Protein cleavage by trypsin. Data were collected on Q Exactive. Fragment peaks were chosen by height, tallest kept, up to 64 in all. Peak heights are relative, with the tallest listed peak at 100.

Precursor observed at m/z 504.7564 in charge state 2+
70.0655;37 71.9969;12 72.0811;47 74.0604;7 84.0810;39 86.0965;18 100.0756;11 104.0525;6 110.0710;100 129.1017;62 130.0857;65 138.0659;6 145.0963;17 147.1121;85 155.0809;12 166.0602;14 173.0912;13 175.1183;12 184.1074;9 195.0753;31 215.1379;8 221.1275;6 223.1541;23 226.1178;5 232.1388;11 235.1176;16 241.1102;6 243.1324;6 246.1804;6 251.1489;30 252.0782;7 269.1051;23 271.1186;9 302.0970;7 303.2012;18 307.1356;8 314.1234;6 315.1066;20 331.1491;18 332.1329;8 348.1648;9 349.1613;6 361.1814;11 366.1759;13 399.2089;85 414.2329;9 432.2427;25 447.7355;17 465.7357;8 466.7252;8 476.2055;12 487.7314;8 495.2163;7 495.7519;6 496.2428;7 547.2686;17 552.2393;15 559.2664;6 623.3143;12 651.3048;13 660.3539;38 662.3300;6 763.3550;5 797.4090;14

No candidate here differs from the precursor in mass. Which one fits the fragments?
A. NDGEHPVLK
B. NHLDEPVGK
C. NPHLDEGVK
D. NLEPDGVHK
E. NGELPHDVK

(C)

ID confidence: 99%
Explained peaks:
70.0655 → immonium P
72.0811 → immonium V
84.0810 → immonium K-NH3
86.0965 → immonium L/I
110.0710 → immonium H
129.1017 → y1-H2O
130.0857 → y1-NH3
147.1121 → y1
184.1074 → a2
195.0753 → b2-NH3
223.1541 → int(HL-CO)
235.1176 → int(PH)
246.1804 → y2
251.1489 → int(HL)
302.0970 → int(DEG)
303.2012 → y3
331.1491 → b3-H2O
332.1329 → b3-NH3
349.1613 → b3
366.1759 → int(HLD)
399.2089 → y7^2
414.2329 → y4-H2O
432.2427 → y4
447.7355 → y8^2
495.2163 → int(HLDE)
495.7519 → prec-H2O^2
496.2428 → prec-NH3^2
547.2686 → y5
660.3539 → y6
797.4090 → y7